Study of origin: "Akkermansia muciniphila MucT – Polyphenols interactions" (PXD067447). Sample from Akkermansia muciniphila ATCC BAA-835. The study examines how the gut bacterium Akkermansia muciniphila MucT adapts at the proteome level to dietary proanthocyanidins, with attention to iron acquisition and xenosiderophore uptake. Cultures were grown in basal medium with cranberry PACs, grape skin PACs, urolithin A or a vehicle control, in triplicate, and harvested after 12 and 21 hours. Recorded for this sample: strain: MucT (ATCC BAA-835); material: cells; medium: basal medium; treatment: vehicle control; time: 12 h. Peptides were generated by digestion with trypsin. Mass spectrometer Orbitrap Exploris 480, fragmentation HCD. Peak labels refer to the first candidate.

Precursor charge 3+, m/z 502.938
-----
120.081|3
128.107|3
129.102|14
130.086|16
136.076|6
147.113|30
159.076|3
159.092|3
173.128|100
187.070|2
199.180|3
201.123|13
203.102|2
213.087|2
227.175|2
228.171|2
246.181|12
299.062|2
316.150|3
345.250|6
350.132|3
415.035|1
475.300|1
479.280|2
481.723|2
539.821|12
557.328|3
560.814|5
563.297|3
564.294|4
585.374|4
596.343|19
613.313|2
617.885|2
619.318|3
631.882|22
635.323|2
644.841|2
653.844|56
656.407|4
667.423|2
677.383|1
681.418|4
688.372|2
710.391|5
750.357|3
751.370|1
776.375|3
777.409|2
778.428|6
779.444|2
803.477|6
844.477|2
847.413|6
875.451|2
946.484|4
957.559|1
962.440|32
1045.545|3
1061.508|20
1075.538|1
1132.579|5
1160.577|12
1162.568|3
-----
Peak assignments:
ion	m/z
y1	147.11
y2	246.18
y3	345.25
y3^2	173.13
y5	557.33
y6	688.37
y7	844.48
y8	957.56
y8^2	479.28
y9^2	560.81
y11^2	653.84
y12^2	710.39
b2	201.12
b3	316.15
b10	1162.57
y1-H2O	129.10
y1-NH3	130.09
y2-H2O	228.17
y11-H2O^2	644.84
internal DA-CO	159.08
internal DA	187.07
internal PD	213.09
internal DAY	350.13
internal YLRM	564.29
immonium Y	136.08
Proposed peptides:
  SLDAYLRMPDVVK (prob. 99%)
Modified residues: none
Theoretical neutral mass: 1505.7912 Da
Share of listed intensity explained: 58%
Bonds covered: 11 of 12
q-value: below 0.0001
From protein: Tetratricopeptide repeat protein (Amuc_0543, B2UP11)
Protein's organism: Akkermansia muciniphila
Neutral mass: 1505.792 Da